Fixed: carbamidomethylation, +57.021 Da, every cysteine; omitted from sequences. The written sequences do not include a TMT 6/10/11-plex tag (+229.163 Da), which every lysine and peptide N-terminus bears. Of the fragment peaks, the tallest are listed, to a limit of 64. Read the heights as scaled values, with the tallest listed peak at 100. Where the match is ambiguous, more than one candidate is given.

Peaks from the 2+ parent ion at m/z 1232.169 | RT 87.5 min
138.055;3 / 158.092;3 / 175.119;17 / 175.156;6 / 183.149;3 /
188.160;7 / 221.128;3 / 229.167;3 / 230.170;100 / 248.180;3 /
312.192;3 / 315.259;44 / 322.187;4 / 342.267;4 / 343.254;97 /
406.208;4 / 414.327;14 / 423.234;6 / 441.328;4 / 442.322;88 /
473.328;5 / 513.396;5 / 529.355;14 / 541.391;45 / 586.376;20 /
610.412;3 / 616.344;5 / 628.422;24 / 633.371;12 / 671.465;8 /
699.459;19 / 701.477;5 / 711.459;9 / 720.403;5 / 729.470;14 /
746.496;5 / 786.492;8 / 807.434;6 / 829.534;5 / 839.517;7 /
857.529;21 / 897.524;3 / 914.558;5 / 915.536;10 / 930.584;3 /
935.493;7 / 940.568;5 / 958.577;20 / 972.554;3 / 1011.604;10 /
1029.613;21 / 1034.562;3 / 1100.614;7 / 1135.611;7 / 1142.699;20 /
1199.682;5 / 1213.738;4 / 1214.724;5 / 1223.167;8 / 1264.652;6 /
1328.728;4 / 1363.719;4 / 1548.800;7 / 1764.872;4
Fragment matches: 175.119 [y1], 322.187 [y2], 423.234 [y3], 633.371 [y5], 720.403 [y6], 807.434 [y7], 935.493 [y8], 1034.562 [y9], 1135.611 [y10], 1264.652 [y11], 1363.719 [y12], 1548.800 [y14], 1764.872 [y16], 343.254 [b1], 442.322 [b2], 529.355 [b3], 586.376 [b4], 699.459 [b5], 786.492 [b6], 915.536 [b7], 972.554 [b8], 1100.614 [b9], 1199.682 [b10], 1328.728 [b11], 158.092 [y1-NH3], 406.208 [y3-NH3], 616.344 [y5-NH3], 897.524 [b7-H2O], 315.259 [a1], 414.327 [a2], 671.465 [a5], 1223.167 [p-H2O++], 312.192 [int(PIT)], 230.170 [tag ion]
ID: IVSGISEGQVETVQSSPITFR
Probability correct: 0.99
Theoretical neutral mass: 2462.3220 Da | Explained intensity: 67% | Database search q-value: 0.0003 | Precursor neutral mass: 2462.323 Da | Residues whose order the peaks leave open: P17-I18

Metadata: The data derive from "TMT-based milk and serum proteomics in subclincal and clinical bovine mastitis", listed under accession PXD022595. Sample species: Bos taurus. BCA protein assay; 35 µg protein reduced (DTT), alkylated (IAA), acetone-precipitated, trypsin-digested; TMT sixplex labelling with pooled internal standard; DDA LC-MS/MS on Q Exactive. Sample details: material: serum. Proteolytic enzyme: trypsin. Measurements were performed with Q Exactive as the instrument.